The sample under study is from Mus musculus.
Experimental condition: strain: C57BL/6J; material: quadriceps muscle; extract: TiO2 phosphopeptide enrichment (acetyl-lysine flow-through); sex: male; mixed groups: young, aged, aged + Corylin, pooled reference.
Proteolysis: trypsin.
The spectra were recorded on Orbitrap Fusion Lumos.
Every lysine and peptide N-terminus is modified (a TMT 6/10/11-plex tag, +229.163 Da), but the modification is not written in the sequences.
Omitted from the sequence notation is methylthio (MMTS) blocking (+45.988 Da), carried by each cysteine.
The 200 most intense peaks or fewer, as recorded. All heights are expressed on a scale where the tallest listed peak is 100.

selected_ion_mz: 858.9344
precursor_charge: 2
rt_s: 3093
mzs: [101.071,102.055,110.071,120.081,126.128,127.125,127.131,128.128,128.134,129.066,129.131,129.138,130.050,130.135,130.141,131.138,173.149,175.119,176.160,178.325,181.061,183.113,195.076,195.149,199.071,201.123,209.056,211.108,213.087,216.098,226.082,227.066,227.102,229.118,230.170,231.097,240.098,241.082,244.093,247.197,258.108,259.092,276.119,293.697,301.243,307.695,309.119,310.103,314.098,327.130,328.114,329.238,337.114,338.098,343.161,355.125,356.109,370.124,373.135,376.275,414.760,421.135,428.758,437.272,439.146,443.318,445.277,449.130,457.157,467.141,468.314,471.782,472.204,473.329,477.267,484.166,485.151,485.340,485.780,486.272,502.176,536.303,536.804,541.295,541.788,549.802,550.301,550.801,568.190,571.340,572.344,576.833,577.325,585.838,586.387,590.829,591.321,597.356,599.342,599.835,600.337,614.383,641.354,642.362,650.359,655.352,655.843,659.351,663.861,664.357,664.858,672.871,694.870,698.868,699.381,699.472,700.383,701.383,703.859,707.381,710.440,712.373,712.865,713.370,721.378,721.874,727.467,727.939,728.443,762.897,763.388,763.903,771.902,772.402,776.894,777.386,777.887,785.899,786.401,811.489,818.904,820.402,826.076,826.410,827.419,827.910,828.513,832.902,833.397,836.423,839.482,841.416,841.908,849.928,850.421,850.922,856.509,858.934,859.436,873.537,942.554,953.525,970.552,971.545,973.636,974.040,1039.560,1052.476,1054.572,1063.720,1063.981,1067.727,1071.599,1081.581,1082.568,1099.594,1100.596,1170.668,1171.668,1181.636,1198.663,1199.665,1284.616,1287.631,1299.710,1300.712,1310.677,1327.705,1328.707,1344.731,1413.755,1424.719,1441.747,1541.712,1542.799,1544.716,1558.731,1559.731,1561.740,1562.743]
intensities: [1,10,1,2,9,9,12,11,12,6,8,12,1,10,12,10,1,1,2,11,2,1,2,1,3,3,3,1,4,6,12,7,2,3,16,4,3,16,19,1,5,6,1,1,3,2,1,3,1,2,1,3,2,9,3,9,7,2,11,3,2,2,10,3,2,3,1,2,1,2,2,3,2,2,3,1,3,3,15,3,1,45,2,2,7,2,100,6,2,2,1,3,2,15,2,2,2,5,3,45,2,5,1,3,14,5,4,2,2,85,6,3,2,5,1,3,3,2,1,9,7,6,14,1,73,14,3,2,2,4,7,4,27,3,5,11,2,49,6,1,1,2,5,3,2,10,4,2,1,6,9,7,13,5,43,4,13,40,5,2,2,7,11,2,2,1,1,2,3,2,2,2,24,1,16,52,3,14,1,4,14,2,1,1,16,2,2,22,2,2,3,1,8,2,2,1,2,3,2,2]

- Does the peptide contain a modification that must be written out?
  No modification to report.

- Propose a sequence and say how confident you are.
  VRELENEVENEQ [99%]

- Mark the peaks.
  101.071,immonium Q
102.055,immonium E
126.128,tag reporter
127.125,tag reporter
127.131,tag reporter
128.128,tag reporter
128.134,tag reporter
129.066,y1-H2O
129.131,tag reporter
129.138,tag reporter
130.135,tag reporter
130.141,tag reporter
131.138,tag reporter
201.123,int EV-CO
211.108,int EV-H2O
216.098,int EN-CO
226.082,int EN-H2O
229.118,int EV
230.170,whole tag
244.093,int EN
258.108,y2-H2O
259.092,y2-NH3
276.119,y2
301.243,a1
329.238,b1
343.161,int NEV
373.135,y3-NH3
468.314,b2-NH3
472.204,int ENEV
477.267,b6-NH3(2+)
485.340,b2
485.780,b6(2+)
502.176,y4-NH3
541.295,b7-H2O(2+)
541.788,b7-NH3(2+)
550.301,b7(2+)
550.801,b7(2+)+i
586.387,a3
590.829,b8-H2O(2+)
591.321,b8-NH3(2+)
597.356,b3-NH3
599.835,b8(2+)
600.337,b8(2+)+i
614.383,b3
655.352,b9-H2O(2+)
655.843,b9-NH3(2+)
664.357,b9(2+)
664.858,b9(2+)+i
699.472,a4
710.440,b4-NH3
712.373,b10-H2O(2+)
712.865,b10-NH3(2+)
713.370,b10-NH3(2+)+i
721.378,b10(2+)
721.874,b10(2+)+i
727.467,b4
776.894,b11-H2O(2+)
777.386,b11-NH3(2+)
777.887,b11-NH3(2+)+i
785.899,b11(2+)
786.401,b11(2+)+i
828.513,a5
839.482,b5-NH3
849.928,precursor-H2O(2+)
850.421,precursor-NH3(2+)
850.922,precursor-NH3(2+)+i
856.509,b5
858.934,precursor(2+)
859.436,precursor(2+)+i
942.554,a6
953.525,b6-NH3
970.552,b6
1071.599,a7
1081.581,b7-H2O
1082.568,b7-NH3
1099.594,b7
1100.596,b7+i
1170.668,a8
1171.668,a8+i
1181.636,b8-NH3
1198.663,b8
1199.665,b8+i
1299.710,a9
1300.712,a9+i
1310.677,b9-NH3
1327.705,b9
1328.707,b9+i
1413.755,a10
1424.719,b10-NH3
1441.747,b10

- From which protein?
  Myosin-4 (Myh4, Q5SX39), residues 1823 to 1834.

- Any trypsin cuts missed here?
  Yes; the enzyme missed 1, after R2.

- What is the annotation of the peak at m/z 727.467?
  The ion b4 accounts for m/z 727.467: the first 4 residues (VREL), charge 1+.

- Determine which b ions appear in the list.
  b1, b2, b3, b4, b5, b6, b7, b8, b9, b10 and b11.